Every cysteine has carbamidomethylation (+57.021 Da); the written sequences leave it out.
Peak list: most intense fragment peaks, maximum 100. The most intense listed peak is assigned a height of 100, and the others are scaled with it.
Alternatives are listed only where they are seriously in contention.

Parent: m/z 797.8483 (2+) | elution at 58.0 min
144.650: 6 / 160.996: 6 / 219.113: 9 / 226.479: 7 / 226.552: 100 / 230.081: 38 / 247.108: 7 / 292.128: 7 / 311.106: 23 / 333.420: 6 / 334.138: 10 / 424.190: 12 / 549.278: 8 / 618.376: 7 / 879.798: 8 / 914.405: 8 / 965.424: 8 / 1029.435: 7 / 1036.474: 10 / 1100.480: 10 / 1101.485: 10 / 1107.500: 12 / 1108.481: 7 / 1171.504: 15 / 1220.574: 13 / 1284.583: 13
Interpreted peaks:
ion	m/z
y5	549.278
y8 +SYD	914.405
y9 +D	1029.435
y10 +A	1100.480
y11 +A	1171.504
y12 +I	1284.583
b2 +YM(ox)	311.106
b3 +I	424.190
y10-CH4SO	1036.474
y11-CH4SO	1107.500
b2-CH4SO	247.108
y10 13C	1101.485
Ranked matches:
- YM(ox)IAADSYDGGLM(ox)R (90%)
Molecular formula: C67H103N17O24S2 | Theoretical neutral mass: 1593.6803 Da | Precursor mass error: +1.1 ppm | Share of listed intensity explained: 37% | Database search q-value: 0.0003 | Protein's organism: Fervidobacterium pennivorans | Residues whose order the peaks leave open: Y1-M2, S7-D9, G10-R14

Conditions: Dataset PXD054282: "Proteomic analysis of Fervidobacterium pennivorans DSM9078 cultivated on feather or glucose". Material from Fervidobacterium pennivorans DSM 9078 was analysed. Recorded for this sample: strain: DSM 9078; genome: CP003260. For digestion, trypsin was used. Instrument of acquisition: Orbitrap Exploris 480.